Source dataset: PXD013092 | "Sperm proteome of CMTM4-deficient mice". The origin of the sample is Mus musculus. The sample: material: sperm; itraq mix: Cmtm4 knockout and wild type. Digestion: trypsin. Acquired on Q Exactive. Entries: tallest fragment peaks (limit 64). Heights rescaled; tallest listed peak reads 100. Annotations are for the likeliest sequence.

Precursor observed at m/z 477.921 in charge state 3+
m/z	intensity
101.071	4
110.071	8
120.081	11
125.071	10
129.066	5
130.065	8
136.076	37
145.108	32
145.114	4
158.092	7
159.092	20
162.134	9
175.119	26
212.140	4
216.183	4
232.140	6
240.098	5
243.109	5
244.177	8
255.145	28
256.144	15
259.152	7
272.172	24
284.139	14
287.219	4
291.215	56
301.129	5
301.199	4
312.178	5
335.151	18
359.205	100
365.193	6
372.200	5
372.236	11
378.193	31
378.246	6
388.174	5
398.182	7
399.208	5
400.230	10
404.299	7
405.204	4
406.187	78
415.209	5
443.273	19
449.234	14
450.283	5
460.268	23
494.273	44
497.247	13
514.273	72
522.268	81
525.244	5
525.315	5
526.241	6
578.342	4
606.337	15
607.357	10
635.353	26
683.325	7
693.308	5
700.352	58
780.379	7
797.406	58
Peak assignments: y1 at 175.119; y2 at 272.172; y3 at 400.230; y4 at 514.273; y5 at 700.352; y6 at 797.406; y6^2 at 399.208; b1 at 244.177; b2 at 359.205; b3 at 522.268; b4 at 635.353; y1-NH3 at 158.092; y2-NH3 at 255.145; y4-NH3 at 497.247; y5-NH3 at 683.325; y6-NH3 at 780.379; a1 at 216.183; a3 at 494.273; a4 at 607.357; int. NQ at 243.109; int. PW-CO at 256.144; int. PW at 284.139; int. WN at 301.129; int. PWN at 398.182; int. PWNQ at 526.241; imm Q at 101.071; imm Y at 136.076; imm W at 159.092; intact tag at 145.108
Shortlist: {"[iTRAQ4plex]-VDYLPWNQPR": 0.99}
Modifications: an iTRAQ 4-plex tag on the N-terminus | Molecular formula: C64[13C]3H98N17[15N]O17 | Calculated mass: 1430.7428 Da | Share of listed intensity explained: 64% | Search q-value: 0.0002 | Protein: Stabilizer of axonemal microtubules 1 (Saxo1, B1AXP3) | Location: 143-152 | Organism: Mus musculus | Neutral mass: 1430.741 Da | Order not fixed by the main ion series: none